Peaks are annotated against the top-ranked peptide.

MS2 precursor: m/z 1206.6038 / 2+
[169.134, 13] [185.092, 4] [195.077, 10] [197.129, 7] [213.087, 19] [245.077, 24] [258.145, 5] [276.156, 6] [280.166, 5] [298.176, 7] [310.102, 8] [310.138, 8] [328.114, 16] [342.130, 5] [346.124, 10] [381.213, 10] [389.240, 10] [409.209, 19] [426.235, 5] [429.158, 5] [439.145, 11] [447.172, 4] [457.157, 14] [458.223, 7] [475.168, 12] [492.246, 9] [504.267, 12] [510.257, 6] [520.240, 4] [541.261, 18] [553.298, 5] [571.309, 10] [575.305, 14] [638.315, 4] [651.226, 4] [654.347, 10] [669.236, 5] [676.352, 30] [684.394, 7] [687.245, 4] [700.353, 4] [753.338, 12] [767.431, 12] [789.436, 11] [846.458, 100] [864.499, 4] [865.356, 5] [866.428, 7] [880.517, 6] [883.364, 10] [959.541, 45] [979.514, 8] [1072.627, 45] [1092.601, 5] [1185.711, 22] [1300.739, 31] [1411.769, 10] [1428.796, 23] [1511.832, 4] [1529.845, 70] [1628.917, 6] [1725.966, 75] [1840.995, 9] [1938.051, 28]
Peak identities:
mz,ion
276.16,y2
389.24,y3
504.27,y4
575.31,y5
676.35,y6
789.44,y7
846.46,y8
959.54,y9
1072.63,y10
1185.71,y11
1300.74,y12
1428.80,y13
1529.85,y14
1628.92,y15
1725.97,y16
1841.00,y17
1938.05,y18
346.12,b3
475.17,b4
687.25,b6
883.36,b8
258.15,y2-H2O
1411.77,y13-NH3
1511.83,y14-H2O
213.09,b2-H2O
328.11,b3-H2O
457.16,b4-H2O
669.24,b6-H2O
865.36,b8-H2O
447.17,a4
169.13,PV-CO internal
197.13,PV internal
245.08,DE internal
280.17,PVT-H2O internal
298.18,PVT internal
310.14,PDP internal
342.13,DEP internal
409.21,PDPV internal
426.24,PVTQ internal
458.22,TQDI internal
510.26,PDPVT internal
541.26,PVTQD internal
638.32,PDPVTQ internal
654.35,PVTQDI internal
Proposed sequence: ETDEPDPVTQDILIGLTADLEK
Probability correct: 99%
Close rivals: -
Mods: none
Formula: C104H170N24O41
Precursor error: -1.0 ppm
Bond coverage: 18 of 21
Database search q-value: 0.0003
Protein's organism: Streptomyces rimosus
Precursor neutral mass: 2411.193 Da
Order not shown by the fragments: E1-D3, E21-K22

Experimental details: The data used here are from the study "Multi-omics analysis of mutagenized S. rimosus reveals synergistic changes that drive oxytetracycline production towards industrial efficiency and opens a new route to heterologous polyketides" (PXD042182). This sample is of Streptomyces rimosus subsp. rimosus origin. Conditions of this sample: material: cells. Protease for the digest: trypsin. Spectra from Q Exactive HF. Peaks come from MaxQuant's processed lists, in which most multiply charged fragments are given as 1+.